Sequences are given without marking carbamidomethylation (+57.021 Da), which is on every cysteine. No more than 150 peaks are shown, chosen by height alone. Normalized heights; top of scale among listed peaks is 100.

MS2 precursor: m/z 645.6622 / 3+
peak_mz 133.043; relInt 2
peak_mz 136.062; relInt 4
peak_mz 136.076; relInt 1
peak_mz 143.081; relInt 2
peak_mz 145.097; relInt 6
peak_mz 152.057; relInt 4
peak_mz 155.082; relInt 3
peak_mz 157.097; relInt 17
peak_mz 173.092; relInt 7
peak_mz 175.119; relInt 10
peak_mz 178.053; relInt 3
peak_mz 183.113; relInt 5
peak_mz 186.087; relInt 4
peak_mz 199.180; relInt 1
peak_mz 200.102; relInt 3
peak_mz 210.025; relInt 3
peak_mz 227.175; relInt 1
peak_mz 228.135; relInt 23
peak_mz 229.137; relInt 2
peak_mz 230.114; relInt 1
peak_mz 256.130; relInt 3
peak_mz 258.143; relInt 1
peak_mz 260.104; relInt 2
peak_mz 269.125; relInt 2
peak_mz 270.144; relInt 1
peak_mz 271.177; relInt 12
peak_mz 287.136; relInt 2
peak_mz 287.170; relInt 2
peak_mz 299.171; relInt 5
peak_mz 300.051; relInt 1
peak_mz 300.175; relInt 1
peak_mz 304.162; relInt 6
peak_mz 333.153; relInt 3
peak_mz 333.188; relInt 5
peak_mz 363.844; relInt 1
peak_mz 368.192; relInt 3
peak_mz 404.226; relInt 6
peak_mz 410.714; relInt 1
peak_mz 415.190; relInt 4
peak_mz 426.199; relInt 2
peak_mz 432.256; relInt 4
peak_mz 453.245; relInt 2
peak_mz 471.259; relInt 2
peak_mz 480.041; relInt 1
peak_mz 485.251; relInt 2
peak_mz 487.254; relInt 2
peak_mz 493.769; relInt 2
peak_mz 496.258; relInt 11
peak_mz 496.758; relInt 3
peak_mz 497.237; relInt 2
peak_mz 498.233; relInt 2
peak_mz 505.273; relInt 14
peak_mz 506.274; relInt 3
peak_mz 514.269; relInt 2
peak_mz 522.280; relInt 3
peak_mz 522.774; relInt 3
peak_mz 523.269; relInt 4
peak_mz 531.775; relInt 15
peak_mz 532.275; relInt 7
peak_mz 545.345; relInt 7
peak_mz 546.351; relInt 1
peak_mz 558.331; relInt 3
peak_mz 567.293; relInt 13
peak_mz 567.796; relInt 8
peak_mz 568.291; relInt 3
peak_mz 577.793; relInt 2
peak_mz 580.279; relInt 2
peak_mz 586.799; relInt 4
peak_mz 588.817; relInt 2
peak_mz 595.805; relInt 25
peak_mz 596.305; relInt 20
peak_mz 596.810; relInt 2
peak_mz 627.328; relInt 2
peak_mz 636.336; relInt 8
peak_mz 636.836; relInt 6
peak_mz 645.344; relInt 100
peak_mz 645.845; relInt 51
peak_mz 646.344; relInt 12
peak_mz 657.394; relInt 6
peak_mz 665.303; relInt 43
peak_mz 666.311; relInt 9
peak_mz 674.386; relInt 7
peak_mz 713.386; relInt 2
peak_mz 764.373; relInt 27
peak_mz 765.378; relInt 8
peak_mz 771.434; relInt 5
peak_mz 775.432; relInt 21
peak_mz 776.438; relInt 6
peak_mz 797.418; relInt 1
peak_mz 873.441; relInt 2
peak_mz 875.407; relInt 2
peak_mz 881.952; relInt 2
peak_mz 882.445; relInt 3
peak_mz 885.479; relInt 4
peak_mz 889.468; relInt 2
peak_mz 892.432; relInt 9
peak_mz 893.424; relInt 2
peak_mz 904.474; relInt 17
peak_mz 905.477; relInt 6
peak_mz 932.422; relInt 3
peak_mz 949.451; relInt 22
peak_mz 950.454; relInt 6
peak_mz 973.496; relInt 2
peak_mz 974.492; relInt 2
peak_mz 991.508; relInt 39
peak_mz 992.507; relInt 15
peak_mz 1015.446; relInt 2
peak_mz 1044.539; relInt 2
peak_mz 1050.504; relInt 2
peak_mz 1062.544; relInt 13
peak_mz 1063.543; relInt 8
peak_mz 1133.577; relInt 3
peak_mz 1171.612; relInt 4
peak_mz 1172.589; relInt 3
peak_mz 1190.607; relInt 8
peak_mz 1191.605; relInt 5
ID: ATTGKVVNNTGQVCTAGTR
Posterior probability: 0.99
Modifications: only the fixed ones; Theoretical neutral mass: 1933.9640 Da; Backbone bonds with an ion: 13 of 18; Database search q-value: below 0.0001; Organism: Staphylococcus aureus; Precursor neutral mass: 1933.965 Da; Order taken from the database: A1-T2, T3-V6, G17-T18
Annotated peaks:
imm. C(cam): 133.043
a2: 145.097
b2-18: 155.082
b2: 173.092
y1: 175.119
int. TAG: 230.114
b3-18: 256.130
int. TGQ-18: 269.125
int. TGQ: 287.136
int. TGK: 287.170
y6(2+): 333.153
y3: 333.188
y4: 404.226
b10-17(2+): 485.251
b10(2+): 493.769
y5: 505.273
y5+i: 506.274
b11(2+): 522.280
b6: 558.331
b12-17(2+): 577.793
b13-17(2+): 627.328
b7: 657.394
y6: 665.303
y6+i: 666.311
y7: 764.373
y7+i: 765.378
b8: 771.434
y17-17(2+): 873.441
y8-17: 875.407
y17(2+): 881.952
b9: 885.479
y8: 892.432
y9-17: 932.422
y9: 949.451
y9+i: 950.454
y10: 1050.504
b12: 1171.612

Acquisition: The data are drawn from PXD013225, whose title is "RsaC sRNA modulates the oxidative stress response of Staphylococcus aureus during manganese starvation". The biological source of the sample is Staphylococcus aureus. Recorded for this sample: material: cytoplasmic proteins; method: label-free nanoLC-MS/MS. Protease used: trypsin.